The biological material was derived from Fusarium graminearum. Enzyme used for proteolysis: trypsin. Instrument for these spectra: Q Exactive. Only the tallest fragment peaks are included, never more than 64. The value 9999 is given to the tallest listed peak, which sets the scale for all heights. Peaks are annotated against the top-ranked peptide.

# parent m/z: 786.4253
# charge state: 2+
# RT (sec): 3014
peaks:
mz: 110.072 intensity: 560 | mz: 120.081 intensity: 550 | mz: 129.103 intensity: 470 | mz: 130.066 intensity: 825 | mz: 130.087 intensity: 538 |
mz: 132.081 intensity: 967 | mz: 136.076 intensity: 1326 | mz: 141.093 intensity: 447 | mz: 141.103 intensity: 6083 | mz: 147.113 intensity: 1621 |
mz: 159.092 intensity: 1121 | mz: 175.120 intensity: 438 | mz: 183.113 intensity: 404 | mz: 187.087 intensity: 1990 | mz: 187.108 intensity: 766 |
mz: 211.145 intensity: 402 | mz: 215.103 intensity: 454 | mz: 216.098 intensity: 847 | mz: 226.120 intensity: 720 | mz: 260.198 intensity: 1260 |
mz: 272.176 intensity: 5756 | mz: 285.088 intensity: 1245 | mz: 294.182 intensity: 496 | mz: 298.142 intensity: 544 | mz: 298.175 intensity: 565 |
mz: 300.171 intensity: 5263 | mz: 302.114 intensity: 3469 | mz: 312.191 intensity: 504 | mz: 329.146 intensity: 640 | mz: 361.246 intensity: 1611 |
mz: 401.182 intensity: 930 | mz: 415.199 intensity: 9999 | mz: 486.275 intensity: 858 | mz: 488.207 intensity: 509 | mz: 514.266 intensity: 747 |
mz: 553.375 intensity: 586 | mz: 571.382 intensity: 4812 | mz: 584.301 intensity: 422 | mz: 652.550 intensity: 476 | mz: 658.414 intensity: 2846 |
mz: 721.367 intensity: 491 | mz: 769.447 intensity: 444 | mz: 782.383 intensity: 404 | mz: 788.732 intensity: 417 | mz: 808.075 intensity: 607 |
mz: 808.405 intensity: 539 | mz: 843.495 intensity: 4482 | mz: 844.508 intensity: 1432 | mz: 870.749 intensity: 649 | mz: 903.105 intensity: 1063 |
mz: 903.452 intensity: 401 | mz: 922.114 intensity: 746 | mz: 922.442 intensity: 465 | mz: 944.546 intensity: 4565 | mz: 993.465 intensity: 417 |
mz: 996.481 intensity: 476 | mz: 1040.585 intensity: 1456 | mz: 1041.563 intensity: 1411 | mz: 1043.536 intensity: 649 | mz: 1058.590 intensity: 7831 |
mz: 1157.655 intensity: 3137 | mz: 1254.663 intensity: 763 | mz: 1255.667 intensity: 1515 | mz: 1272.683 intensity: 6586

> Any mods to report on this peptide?
No, none to report.

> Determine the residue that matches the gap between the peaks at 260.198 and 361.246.
That is a gap of 101.048, so it matches threonine (T) (residue mass 101.048).

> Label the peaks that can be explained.
129.103 is y1-H2O, 130.087 is y1-NH3, 147.113 is y1, 159.092 is W immonium, 187.108 is int DV-CO, 211.145 is int PL, 215.103 is int DV, 216.098 is int NT, 260.198 is y2, 272.176 is a2, 294.182 is int PLT-H2O, 298.175 is int SPL, 300.171 is b2, 302.114 is int WD, 312.191 is int PLT, 329.146 is int DVN, 361.246 is y3, 401.182 is int WDV, 415.199 is b3, 486.275 is a4, 514.266 is b4, 553.375 is y5-H2O, 571.382 is y5, 658.414 is y6, 721.367 is y13-NH3++, 769.447 is y7-NH3, 843.495 is y8, 944.546 is y9, 1040.585 is y10-H2O, 1041.563 is y10-NH3, 1058.590 is y10, 1157.655 is y11, 1254.663 is y12-H2O, 1255.667 is y12-NH3, 1272.683 is y12

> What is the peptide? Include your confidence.
1. LWDVNTGQSPLTLK [0.99]

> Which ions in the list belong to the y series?
y1, y2, y3, y5, y6, y8, y9, y10, y11 and y12.